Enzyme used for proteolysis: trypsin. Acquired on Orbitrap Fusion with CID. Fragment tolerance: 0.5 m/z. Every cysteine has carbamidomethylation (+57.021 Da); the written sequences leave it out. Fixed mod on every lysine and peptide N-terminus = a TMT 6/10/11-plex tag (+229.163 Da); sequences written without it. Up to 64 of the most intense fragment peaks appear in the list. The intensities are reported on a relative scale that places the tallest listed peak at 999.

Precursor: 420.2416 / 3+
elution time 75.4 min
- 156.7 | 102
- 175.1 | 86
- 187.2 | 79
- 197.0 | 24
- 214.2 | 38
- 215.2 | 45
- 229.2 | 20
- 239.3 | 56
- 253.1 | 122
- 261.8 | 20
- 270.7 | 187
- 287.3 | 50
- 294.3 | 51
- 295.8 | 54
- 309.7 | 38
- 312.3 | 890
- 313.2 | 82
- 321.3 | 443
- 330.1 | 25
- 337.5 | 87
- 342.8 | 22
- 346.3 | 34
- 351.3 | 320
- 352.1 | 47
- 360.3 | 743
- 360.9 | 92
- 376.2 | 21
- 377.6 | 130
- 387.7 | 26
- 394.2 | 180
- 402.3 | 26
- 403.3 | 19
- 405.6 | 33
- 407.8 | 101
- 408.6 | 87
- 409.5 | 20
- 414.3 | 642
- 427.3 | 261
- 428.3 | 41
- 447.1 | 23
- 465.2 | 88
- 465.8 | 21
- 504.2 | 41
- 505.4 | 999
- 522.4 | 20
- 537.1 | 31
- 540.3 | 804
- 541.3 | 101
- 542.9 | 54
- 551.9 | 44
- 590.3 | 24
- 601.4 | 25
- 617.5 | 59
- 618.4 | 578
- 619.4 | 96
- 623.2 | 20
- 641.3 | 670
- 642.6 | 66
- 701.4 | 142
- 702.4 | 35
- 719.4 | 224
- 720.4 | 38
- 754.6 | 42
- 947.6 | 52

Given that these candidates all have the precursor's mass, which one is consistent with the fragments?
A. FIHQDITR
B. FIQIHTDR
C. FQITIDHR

Answer: C, FQITIDHR.

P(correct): 99%
Explained peaks: 505.4 (b2); 312.3 (y2); 540.3 (y4); 360.3 (b4 2+); 641.3 (y5); 414.3 (precursor-H2O 3+); 618.4 (b3); 321.3 (y5 2+); 351.3 (b4-H2O 2+); 427.3 (y3); 719.4 (b4); 270.7 (y4 2+); 701.4 (b4-H2O); 377.6 (y6 2+); 156.7 (y2 2+); 541.3 (y4 M+1); 407.8 (b5-H2O 2+); 619.4 (b3 M+1); 465.2 (b6-H2O 2+); 175.1 (y1); 542.9 (b7 2+); 947.6 (b6); 754.6 (y6); 428.3 (y3 M+1); 720.4 (b4 M+1); 601.4 (b3-NH3); 590.3 (a3)